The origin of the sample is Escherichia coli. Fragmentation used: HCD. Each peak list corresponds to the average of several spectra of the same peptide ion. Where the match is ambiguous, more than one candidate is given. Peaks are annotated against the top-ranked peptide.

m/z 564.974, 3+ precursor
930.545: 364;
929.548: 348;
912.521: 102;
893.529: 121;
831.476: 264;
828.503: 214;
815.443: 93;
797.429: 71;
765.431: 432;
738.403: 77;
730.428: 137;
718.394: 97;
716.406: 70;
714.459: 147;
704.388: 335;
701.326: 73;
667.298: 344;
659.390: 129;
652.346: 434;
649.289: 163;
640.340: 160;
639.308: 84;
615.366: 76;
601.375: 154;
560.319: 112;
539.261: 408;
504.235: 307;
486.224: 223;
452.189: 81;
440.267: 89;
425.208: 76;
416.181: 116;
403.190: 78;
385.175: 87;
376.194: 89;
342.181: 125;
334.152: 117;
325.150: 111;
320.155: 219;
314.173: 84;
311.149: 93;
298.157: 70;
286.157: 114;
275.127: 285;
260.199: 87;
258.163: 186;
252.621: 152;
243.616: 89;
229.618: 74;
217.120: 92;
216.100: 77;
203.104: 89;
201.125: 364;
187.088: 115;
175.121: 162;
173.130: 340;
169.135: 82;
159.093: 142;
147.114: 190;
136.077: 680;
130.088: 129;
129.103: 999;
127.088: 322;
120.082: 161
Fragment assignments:
175.121,y1 +R
376.194,y3 +SN
539.261,y4 +Y
652.346,y5 +I
765.431,y6 +L
893.529,y7 +K
640.340,y11^2
704.388,y12^2 +K
797.429,y13^2 +W
286.157,b2 +VW
701.326,b6
258.163,a2
416.181,internal KGDD
136.077,imm. Y
159.093,imm. W
Top hit: VWKGDDVKLIYSNR
Posterior probability: 99%
Could also be: none
Monoisotopic mass: 1691.8995 Da
Bonds covered: 10 of 13
Protein match: Cell division protein FtsP (ftsP, P26648)
Location: 81-94
Species: Escherichia coli